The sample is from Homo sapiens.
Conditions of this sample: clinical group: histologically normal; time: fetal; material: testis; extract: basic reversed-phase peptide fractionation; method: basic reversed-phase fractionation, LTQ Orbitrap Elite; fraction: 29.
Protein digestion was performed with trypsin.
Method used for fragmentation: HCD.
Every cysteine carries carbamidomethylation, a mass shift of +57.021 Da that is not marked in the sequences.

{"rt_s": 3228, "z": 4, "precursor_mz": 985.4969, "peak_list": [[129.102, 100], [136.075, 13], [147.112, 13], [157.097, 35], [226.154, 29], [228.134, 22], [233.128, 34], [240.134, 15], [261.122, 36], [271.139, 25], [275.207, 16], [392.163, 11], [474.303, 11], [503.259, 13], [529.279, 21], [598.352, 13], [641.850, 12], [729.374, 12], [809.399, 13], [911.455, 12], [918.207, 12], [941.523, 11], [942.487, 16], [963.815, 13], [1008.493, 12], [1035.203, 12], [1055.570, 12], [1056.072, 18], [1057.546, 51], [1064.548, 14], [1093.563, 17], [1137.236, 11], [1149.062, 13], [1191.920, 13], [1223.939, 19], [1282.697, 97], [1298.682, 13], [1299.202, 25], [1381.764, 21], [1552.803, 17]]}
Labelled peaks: 129.10: a1; 1282.70: y11; 1057.55: y9; 261.12: int PY; 157.10: b1; 233.13: int PY-CO; 226.15: int PK; 271.14: b2; 1381.76: y12; 529.28: y9 2+; 1056.07: y18 2+ isotope; 275.21: y2; 942.49: y8-H2O; 147.11: y1; 136.08: Y immonium; 1035.20: y26 3+; 641.85: y11 2+; 1055.57: y18 2+; 474.30: y4; 392.16: int PYM
Proposed peptide: [Carbamyl]-INPYMSSPCHIEMILTEKEQIVPKPEEEVAQKK (90%)
PTMs: carbamylation on the N-terminus | Chemical formula: C172H280N44O55S3 | From protein: Large ribosomal subunit protein uL22 (RPL17, P18621) | Location: 136-168 | Taxon: Homo sapiens | Residues the ladder does not order: P3-S7, P8-L15, T16-I21, P23-K24, P25-V29, A30-Q31